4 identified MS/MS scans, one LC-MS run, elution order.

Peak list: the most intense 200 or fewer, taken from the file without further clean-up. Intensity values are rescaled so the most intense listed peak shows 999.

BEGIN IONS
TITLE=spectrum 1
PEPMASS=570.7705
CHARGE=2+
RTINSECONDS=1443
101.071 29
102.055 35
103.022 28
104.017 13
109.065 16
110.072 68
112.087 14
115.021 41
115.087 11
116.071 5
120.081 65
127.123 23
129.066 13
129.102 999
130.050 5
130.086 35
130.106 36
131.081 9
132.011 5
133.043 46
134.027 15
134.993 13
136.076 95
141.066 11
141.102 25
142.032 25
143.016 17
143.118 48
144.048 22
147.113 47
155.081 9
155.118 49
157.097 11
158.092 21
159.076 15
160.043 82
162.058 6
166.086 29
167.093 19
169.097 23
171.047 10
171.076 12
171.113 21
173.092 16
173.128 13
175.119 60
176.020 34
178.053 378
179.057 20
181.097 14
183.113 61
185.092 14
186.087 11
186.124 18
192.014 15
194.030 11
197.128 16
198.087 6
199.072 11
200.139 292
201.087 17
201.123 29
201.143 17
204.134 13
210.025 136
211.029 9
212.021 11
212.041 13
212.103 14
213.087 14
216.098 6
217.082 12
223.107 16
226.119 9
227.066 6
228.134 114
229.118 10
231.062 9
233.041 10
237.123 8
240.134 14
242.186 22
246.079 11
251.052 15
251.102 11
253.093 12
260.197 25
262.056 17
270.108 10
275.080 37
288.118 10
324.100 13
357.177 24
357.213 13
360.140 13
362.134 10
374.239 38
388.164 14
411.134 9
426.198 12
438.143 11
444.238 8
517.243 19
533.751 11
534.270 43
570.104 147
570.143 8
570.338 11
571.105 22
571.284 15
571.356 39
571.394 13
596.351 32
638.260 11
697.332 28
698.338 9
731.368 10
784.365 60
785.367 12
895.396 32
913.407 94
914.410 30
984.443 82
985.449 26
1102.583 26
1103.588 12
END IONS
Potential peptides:
#1 (cam)-VAESYC(cam)NLK, 0.90
Monoisotopic mass: 1139.5281 Da; Precursor error: -1.5 ppm; Cleavages seen: 8 of 8; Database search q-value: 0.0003; Residues whose order the peaks leave open: none
Fragment matches: 102.055 = E immonium, 129.102 = a1, 130.086 = y1-NH3, 130.106 = a1 isotope, 133.043 = C(cam) immonium, 136.076 = Y immonium, 147.113 = y1, 157.097 = b1, 173.092 = int(AE-CO), 199.072 = int(ES-H2O), 200.139 = a2, 201.087 = int(AE), 201.143 = a2 isotope, 217.082 = int(ES), 223.107 = int(SY-CO), 228.134 = b2, 242.186 = y2-H2O, 251.102 = int(SY), 260.197 = y2, 270.108 = int(AES-H2O), 275.080 = int(C(cam)N), 288.118 = int(AES), 324.100 = int(YC(cam)), 357.177 = b3, 357.213 = y3-NH3, 374.239 = y3, 388.164 = int(C(cam)NL), 411.134 = int(SYC(cam)), 426.198 = b4-H2O, 438.143 = int(YC(cam)N), 517.243 = y4-NH3, 534.270 = y4, 697.332 = y5, 698.338 = y5 isotope, 784.365 = y6, 785.367 = y6 isotope, 895.396 = y7-H2O, 913.407 = y7, 914.410 = y7 isotope, 984.443 = y8, 985.449 = y8 isotope

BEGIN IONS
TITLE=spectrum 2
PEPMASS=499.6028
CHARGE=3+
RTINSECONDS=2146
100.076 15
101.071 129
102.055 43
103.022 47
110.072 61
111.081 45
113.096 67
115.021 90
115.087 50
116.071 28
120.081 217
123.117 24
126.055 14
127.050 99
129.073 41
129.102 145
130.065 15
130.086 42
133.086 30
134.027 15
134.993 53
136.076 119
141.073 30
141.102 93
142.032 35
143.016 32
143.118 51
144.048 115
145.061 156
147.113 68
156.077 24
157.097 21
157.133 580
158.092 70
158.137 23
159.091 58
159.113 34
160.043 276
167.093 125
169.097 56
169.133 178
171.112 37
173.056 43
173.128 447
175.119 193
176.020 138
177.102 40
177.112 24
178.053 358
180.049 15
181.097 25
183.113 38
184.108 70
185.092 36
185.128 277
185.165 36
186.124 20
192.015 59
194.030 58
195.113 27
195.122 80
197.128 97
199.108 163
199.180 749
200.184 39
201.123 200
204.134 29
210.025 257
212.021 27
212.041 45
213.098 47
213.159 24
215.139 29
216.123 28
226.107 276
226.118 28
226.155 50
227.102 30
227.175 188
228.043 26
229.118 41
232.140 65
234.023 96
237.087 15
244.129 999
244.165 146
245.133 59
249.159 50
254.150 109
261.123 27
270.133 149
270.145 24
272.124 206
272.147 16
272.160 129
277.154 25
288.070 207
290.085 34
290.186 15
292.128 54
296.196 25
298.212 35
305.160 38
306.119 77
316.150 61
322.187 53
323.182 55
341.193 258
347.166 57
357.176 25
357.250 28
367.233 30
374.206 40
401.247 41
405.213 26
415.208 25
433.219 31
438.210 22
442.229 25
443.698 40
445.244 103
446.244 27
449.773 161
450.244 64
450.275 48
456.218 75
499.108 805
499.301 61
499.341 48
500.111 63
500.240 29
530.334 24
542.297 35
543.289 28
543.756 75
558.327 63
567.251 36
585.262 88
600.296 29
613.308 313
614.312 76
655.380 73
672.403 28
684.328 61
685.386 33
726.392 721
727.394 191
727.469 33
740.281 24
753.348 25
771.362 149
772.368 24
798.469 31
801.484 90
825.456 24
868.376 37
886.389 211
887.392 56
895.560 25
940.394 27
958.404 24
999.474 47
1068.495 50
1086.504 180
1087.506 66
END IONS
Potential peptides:
#1 LIAISLDSVEDH(cam)K, 0.90
Monoisotopic mass: 1495.7882 Da; Precursor error: -1.1 ppm; Cleavages seen: 11 of 12; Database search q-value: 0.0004; Residues whose order the peaks leave open: none
Fragment matches: 102.055 = E immonium, 110.072 = H immonium, 129.102 = y1-H2O, 130.086 = y1-NH3, 147.113 = y1, 199.180 = a2, 200.184 = a2 isotope, 227.175 = b2, 298.212 = b3, 323.182 = y2-H2O, 341.193 = y2, 438.210 = y3-H2O, 443.698 = y7^2, 456.218 = y3, 543.756 = y9^2, 567.251 = y4-H2O, 585.262 = y4, 600.296 = y10^2, 684.328 = y5, 753.348 = y6-H2O, 771.362 = y6, 772.368 = y6 isotope, 868.376 = y7-H2O, 886.389 = y7, 887.392 = y7 isotope, 999.474 = y8, 1068.495 = y9-H2O, 1086.504 = y9, 1087.506 = y9 isotope

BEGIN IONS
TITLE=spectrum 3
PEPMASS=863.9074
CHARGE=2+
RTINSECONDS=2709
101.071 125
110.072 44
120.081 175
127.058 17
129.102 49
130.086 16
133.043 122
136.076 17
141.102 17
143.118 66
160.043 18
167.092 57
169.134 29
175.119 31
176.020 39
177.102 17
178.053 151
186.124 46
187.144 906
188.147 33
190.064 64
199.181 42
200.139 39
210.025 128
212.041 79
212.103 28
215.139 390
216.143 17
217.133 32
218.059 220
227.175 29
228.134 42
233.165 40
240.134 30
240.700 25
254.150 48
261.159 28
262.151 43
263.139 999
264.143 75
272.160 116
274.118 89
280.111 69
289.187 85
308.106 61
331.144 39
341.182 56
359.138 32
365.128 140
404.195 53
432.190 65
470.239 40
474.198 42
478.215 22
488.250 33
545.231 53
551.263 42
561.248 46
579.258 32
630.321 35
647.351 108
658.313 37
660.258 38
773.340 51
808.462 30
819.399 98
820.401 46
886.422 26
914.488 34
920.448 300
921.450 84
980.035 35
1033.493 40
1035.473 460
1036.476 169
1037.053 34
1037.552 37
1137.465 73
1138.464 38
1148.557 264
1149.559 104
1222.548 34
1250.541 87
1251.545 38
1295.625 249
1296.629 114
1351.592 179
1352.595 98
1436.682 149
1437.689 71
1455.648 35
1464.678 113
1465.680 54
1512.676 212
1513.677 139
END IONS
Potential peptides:
#1 TLGC(cam)FIDTGDRDLPF, 0.99
Monoisotopic mass: 1725.8032 Da; Precursor error: -1.7 ppm; Cleavages seen: 10 of 14; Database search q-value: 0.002; Species: Macrostomum lignano; Residues whose order the peaks leave open: T1-L2, G9-D10, R11-D12, P14-F15
Fragment matches: 120.081 = F immonium, 133.043 = C(cam) immonium, 187.144 = a2, 188.147 = a2 isotope, 190.064 = int(GC(cam)-CO), 215.139 = b2, 216.143 = b2 isotope, 218.059 = int(GC(cam)), 233.165 = int(FI-CO), 254.150 = b3-H2O, 261.159 = int(FI), 263.139 = y2, 264.143 = y2 isotope, 272.160 = b3, 280.111 = int(C(cam)F-CO), 308.106 = int(C(cam)F), 331.144 = int(LGC(cam)), 365.128 = int(GC(cam)F), 404.195 = a4, 432.190 = b4, 478.215 = int(LGC(cam)F), 551.263 = a5, 561.248 = b5-H2O, 579.258 = b5, 630.321 = y5-NH3, 647.351 = y5, 819.399 = y7, 820.401 = y7 isotope, 920.448 = y8, 921.450 = y8 isotope, 1035.473 = y9, 1036.476 = y9 isotope, 1148.557 = y10, 1149.559 = y10 isotope, 1295.625 = y11, 1296.629 = y11 isotope, 1351.592 = b12, 1352.595 = b12 isotope, 1436.682 = a13, 1437.689 = a13 isotope, 1455.648 = y12, 1464.678 = b13, 1465.680 = b13 isotope, 1512.676 = y13, 1513.677 = y13 isotope

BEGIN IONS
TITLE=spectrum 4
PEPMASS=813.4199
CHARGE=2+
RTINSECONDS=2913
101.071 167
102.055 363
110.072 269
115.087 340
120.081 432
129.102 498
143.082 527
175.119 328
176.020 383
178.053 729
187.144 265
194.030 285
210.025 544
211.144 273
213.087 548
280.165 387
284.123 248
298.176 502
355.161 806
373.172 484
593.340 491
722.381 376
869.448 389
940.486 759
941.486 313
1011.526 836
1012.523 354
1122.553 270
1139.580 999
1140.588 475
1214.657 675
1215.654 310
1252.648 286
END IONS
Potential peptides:
#1 AAETIQAAFEGFLTR picked at isotope +1, 0.99
Monoisotopic mass: 1623.8257 Da; Cleavages seen: 9 of 14; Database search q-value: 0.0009; Residues whose order the peaks leave open: E3-T4, G11-T14
Fragment matches: 101.071 = Q immonium, 102.055 = E immonium, 115.087 = a2, 120.081 = F immonium, 143.082 = b2, 175.119 = y1, 355.161 = b4-H2O, 373.172 = b4, 593.340 = y5, 722.381 = y6, 869.448 = y7, 940.486 = y8, 941.486 = y8 isotope, 1011.526 = y9, 1012.523 = y9 isotope, 1122.553 = y10-NH3, 1139.580 = y10, 1140.588 = y10 isotope

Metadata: The material is from Macrostomum lignano. Digestion of the proteins employed trypsin. Run on Q Exactive, fragmented with HCD.